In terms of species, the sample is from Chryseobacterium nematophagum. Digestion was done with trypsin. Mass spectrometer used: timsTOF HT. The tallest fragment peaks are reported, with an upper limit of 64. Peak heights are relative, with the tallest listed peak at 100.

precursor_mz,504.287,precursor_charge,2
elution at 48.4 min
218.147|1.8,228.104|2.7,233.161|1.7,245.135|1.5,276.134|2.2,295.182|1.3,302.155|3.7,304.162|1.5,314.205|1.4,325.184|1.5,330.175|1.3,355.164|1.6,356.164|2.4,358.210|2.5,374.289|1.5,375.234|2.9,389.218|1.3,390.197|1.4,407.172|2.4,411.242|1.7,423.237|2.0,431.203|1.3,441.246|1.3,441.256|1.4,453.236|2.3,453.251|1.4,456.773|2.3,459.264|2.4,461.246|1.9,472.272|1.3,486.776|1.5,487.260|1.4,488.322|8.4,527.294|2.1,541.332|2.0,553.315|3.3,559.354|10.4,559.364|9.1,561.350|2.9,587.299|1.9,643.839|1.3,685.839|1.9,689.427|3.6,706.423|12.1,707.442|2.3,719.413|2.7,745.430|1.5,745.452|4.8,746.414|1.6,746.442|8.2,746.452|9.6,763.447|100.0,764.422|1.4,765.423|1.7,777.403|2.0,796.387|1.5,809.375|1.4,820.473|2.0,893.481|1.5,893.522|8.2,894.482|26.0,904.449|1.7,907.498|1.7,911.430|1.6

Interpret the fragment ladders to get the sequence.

A neutral mass of 1006.559 Da follows from the precursor at m/z 504.287 with charge 2+.

Series: y; read from: C-terminus; start: water plus a proton (19.018):
y(n) 375.234: +356.216 = a gap, left open
y(n) 488.322: +113.088 = L/I
y(n) 559.354: +71.032 = A
y(n) 706.423: +147.069 = F
y(n) 763.447: +57.024 = G
y(n) 894.482: +131.035 = M
Last y ion to MH+: 113.08 = L/I

Beginning at a proton (1.007), read the b ions from the N-terminus:
b2 245.135: +244.128 = a gap that fits F + P, or L/I + M (order open)
b3 302.155: +57.020 = G

That gives LMGFAL[gap 356.216]; these steps do not settle the rest. Each L may be isoleucine.

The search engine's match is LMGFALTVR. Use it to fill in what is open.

356.216: TVR, 356.217 by calculation
Total: 1006.563 Da calculated, 1006.559 Da from the precursor.

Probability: 0.99
Identified fragments: 763.45: y7, 894.48: y8, 706.42: y6, 559.35: y5, 488.32: y4, 302.16: b3, 375.23: y3, 358.21: y3-17, 407.17: int MGFA, 276.13: int GFA, 746.41: y7-17, 745.43: y7-18, 245.14: b2, 314.21: int LTV, 389.22: int GFAL, 431.20: b4-18